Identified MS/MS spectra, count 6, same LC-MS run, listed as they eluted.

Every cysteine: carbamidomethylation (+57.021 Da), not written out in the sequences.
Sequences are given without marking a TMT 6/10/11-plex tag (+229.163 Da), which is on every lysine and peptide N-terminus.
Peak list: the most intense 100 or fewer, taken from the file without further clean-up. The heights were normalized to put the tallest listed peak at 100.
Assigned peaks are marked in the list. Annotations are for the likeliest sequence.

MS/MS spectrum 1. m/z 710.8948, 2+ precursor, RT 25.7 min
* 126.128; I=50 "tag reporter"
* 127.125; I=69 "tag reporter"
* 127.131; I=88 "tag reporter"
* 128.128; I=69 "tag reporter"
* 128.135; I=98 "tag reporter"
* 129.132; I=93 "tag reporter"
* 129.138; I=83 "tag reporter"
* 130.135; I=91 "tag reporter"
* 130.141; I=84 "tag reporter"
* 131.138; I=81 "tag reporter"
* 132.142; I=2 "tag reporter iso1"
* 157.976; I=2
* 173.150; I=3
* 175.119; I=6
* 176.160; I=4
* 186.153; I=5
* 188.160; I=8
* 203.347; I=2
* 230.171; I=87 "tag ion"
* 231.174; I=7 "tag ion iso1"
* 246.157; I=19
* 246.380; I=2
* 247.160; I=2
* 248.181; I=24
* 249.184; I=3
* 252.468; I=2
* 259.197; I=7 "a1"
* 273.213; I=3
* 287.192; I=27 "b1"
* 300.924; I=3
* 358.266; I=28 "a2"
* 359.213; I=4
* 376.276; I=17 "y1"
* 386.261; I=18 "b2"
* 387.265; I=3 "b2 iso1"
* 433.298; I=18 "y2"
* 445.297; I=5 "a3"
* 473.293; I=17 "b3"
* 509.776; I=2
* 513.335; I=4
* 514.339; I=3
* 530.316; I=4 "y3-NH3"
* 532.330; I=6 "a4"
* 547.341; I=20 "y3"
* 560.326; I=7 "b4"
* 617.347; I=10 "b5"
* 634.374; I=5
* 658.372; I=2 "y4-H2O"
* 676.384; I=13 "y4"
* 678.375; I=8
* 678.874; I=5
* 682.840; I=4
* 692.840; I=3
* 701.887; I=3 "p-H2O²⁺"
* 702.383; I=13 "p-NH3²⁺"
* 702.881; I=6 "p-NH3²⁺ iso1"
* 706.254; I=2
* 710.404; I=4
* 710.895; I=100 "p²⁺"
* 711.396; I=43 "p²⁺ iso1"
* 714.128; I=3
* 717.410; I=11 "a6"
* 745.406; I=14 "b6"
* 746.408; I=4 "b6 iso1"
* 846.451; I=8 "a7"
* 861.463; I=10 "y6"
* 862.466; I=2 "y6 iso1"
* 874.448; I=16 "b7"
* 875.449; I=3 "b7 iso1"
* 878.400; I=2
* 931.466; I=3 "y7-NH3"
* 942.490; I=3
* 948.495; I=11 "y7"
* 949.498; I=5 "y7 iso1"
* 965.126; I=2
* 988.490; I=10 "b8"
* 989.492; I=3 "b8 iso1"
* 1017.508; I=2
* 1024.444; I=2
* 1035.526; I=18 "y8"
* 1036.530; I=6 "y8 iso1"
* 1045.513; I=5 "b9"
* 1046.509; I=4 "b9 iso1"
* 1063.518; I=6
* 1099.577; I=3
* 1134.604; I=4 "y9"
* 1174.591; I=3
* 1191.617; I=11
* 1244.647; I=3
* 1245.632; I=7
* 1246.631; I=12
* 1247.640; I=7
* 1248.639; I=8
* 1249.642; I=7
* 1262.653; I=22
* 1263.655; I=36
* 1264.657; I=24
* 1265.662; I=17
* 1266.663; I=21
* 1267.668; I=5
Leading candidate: GVSSGQENGK (confidence 99%)
Error: +1.9 ppm
Cleavages seen: 9 of 9
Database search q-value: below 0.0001
Organism: Mus musculus
Stretches of unproven order: none

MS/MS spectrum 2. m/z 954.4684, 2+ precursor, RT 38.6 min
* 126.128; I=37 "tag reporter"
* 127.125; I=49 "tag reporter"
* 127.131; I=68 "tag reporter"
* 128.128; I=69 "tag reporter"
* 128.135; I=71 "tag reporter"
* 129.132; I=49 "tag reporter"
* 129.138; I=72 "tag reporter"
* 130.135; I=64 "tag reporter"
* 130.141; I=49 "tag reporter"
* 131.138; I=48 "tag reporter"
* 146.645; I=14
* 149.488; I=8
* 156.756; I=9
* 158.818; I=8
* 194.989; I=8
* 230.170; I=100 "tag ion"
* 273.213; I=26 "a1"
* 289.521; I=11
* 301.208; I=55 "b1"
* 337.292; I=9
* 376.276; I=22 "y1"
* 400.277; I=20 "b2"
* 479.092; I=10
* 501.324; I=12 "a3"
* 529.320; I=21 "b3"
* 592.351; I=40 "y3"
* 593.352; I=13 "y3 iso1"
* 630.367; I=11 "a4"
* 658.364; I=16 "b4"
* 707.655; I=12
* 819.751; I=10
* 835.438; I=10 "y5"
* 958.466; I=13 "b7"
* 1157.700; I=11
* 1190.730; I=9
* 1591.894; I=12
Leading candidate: AVEEQGDDQDSEK (confidence 99%)
Error: +3.2 ppm
Cleavages seen: 8 of 12
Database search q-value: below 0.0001
Organism: Mus musculus
Stretches of unproven order: Q5-D7, Q9-D10, S11-E12

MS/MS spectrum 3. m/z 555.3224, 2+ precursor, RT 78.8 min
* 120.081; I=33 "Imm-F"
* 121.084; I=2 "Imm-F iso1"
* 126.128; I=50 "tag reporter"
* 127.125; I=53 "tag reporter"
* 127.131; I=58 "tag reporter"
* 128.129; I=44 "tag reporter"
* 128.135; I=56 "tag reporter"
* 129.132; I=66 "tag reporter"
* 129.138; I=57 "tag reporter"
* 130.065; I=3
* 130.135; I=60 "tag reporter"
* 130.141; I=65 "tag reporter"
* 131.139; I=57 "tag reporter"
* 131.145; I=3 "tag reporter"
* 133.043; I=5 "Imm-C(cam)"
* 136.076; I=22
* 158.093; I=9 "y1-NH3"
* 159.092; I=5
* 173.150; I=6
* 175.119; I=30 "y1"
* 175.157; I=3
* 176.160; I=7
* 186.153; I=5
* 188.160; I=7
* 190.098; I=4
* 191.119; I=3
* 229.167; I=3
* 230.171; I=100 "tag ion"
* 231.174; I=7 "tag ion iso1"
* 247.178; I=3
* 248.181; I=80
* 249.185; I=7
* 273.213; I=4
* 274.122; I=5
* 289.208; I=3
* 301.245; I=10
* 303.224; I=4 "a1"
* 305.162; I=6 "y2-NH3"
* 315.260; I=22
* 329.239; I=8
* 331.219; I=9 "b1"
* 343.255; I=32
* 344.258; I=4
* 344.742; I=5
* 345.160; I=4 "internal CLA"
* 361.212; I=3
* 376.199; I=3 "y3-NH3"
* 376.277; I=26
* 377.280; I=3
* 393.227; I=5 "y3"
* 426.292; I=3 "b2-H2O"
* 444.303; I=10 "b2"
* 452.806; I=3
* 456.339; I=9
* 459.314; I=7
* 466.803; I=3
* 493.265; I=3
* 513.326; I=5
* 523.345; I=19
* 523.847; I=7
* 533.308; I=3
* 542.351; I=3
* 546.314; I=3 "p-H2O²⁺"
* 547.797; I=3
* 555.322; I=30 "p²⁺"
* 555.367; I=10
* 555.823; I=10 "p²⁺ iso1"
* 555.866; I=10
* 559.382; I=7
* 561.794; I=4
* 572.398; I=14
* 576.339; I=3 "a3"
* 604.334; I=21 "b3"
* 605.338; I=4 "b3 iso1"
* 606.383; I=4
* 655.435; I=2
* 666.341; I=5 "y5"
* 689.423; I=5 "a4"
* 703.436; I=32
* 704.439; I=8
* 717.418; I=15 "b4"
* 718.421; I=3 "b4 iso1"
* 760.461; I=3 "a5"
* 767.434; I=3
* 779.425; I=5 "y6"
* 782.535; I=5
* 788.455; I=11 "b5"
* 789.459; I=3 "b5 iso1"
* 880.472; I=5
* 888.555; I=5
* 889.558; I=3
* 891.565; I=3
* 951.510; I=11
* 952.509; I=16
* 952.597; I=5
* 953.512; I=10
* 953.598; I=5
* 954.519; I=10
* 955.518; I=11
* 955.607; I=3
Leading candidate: TICLAFR (confidence 99%)
Error: +3.3 ppm
Cleavages seen: 6 of 6
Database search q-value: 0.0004
Organism: Mus musculus
Stretches of unproven order: none

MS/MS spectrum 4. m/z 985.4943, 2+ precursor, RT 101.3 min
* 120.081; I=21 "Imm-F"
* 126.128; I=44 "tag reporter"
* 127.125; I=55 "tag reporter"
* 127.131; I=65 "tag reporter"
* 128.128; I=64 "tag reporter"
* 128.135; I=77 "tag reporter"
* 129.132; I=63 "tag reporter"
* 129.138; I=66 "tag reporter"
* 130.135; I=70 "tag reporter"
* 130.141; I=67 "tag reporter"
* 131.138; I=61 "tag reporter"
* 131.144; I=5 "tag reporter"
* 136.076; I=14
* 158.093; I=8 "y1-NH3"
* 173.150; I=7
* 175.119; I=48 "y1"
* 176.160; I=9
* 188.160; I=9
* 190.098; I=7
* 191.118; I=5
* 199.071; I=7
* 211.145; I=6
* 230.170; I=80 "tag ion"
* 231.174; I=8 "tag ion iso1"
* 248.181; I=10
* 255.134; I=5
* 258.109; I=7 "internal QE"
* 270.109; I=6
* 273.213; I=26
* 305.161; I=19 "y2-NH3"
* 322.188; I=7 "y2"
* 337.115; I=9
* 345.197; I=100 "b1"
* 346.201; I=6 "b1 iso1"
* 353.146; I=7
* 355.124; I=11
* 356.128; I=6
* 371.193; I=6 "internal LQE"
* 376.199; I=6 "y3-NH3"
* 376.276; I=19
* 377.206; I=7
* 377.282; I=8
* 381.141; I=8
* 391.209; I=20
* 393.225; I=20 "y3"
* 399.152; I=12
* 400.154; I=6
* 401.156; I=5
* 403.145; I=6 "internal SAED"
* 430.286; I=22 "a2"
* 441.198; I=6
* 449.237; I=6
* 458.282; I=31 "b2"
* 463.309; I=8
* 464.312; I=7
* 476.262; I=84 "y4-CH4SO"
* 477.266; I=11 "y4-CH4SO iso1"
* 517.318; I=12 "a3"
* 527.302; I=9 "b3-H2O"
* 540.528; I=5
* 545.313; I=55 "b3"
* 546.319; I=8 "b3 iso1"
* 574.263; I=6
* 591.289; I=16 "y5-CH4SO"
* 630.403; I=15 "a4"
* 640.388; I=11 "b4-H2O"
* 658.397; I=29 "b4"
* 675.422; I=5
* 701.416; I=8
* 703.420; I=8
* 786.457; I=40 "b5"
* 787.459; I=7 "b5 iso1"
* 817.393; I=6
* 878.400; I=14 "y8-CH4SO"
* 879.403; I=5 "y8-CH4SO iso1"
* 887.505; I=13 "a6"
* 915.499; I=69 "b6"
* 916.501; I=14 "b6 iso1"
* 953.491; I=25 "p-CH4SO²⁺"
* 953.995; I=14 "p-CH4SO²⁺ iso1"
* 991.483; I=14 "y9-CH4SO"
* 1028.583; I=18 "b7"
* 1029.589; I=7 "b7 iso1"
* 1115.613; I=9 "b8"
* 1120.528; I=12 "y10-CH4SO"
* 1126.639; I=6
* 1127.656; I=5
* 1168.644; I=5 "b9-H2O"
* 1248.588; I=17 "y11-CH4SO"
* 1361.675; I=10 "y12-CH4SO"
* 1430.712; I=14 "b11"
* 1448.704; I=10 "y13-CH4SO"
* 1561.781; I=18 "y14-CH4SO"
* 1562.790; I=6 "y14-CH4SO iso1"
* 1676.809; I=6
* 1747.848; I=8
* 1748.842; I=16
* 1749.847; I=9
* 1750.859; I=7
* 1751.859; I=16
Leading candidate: DLSLQEISAEDM(+15.99)AFR (confidence 99%)
Error: +3.8 ppm
Cleavages seen: 12 of 14
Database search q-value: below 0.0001
Organism: Mus musculus
Stretches of unproven order: A9-D11

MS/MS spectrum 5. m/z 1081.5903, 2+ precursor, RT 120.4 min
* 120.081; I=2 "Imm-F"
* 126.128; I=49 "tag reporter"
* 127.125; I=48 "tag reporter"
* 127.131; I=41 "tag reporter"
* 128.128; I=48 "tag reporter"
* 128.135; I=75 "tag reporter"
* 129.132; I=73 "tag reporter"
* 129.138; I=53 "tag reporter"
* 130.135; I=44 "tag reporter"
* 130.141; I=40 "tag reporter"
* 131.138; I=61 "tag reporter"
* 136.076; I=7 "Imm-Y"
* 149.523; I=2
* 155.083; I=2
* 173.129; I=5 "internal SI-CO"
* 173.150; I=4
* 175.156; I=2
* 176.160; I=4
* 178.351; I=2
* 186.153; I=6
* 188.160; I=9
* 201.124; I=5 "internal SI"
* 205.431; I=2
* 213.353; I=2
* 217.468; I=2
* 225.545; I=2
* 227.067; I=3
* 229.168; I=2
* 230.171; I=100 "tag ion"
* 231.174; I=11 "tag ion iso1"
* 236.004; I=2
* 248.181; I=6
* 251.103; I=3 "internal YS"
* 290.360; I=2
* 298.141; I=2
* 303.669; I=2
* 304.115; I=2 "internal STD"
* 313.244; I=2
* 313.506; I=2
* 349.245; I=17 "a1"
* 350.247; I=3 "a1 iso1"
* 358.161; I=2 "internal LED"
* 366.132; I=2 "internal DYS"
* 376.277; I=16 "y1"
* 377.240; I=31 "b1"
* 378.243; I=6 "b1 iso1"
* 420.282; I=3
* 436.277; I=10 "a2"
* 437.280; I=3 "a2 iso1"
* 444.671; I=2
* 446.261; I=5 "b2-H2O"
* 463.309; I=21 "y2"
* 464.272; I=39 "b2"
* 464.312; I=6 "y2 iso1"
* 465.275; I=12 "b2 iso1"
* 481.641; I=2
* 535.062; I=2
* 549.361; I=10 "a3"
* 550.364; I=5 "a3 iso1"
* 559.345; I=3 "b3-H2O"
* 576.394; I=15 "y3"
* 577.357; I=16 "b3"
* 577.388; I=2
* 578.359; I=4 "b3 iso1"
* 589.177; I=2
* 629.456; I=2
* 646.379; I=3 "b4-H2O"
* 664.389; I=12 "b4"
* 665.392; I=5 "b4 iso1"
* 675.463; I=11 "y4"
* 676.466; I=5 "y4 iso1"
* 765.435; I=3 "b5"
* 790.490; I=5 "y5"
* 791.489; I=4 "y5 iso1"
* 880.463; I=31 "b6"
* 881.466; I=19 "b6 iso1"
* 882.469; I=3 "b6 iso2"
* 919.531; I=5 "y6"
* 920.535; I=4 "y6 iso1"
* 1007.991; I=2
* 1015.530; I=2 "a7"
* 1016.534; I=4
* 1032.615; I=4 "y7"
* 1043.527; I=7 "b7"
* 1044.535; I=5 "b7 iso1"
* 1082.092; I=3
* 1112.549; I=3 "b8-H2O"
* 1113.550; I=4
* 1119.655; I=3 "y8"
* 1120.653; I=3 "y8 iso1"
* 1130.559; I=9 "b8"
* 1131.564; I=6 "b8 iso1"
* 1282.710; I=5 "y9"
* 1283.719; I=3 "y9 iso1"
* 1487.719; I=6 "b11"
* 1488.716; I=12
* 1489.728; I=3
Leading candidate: FSISTDYSLEDVLSK (confidence 99%)
Error: +4.6 ppm
Cleavages seen: 14 of 14
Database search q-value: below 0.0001
Organism: Mus musculus
Stretches of unproven order: none

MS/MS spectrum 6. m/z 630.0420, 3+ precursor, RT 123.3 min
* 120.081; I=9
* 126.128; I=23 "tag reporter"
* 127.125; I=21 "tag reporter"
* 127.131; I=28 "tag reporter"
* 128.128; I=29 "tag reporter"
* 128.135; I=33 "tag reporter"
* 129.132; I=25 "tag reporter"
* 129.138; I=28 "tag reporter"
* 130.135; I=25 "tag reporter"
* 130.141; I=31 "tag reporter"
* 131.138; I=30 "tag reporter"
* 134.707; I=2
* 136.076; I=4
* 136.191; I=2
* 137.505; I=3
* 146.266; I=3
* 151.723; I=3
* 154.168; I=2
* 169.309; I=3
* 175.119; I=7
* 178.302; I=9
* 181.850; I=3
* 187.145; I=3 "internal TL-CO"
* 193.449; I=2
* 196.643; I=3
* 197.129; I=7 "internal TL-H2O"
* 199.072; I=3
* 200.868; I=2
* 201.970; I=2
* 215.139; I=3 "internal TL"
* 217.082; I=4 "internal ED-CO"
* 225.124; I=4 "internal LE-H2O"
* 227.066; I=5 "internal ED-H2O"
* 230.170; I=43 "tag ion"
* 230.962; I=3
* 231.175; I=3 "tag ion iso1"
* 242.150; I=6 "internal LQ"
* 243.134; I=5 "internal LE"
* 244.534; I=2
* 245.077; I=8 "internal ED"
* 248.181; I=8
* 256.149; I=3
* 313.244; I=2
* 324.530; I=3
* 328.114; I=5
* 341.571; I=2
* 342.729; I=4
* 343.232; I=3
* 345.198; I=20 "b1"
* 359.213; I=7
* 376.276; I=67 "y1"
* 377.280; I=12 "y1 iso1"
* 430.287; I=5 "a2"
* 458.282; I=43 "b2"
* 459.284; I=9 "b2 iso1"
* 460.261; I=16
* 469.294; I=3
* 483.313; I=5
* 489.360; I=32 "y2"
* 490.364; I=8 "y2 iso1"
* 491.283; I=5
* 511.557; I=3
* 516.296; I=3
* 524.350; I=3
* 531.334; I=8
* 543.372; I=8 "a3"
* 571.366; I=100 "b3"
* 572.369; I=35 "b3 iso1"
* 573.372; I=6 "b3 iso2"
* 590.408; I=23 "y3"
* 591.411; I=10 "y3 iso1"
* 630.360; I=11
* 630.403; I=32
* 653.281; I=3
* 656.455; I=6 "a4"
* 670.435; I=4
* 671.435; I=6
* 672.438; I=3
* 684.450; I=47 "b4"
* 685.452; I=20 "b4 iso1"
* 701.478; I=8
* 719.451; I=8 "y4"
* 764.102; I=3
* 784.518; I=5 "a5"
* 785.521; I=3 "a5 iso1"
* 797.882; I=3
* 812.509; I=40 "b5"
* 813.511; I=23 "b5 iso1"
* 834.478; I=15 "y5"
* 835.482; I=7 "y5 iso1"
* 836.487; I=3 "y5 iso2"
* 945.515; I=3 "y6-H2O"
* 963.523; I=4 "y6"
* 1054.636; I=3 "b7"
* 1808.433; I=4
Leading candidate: DLLLQLEDETLK (confidence 99%)
Error: +3.8 ppm
Cleavages seen: 11 of 11
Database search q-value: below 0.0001
Organism: Mus musculus
Stretches of unproven order: none

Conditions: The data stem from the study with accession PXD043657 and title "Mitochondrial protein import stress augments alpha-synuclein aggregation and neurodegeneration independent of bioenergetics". The biological material was derived from Mus musculus. Sample details: material: spinal cord, Triton X-100 insoluble fraction; extract: 0.5% Triton X-100 insoluble fraction. Proteins were subjected to digestion with trypsin. The data come from Orbitrap Fusion Lumos.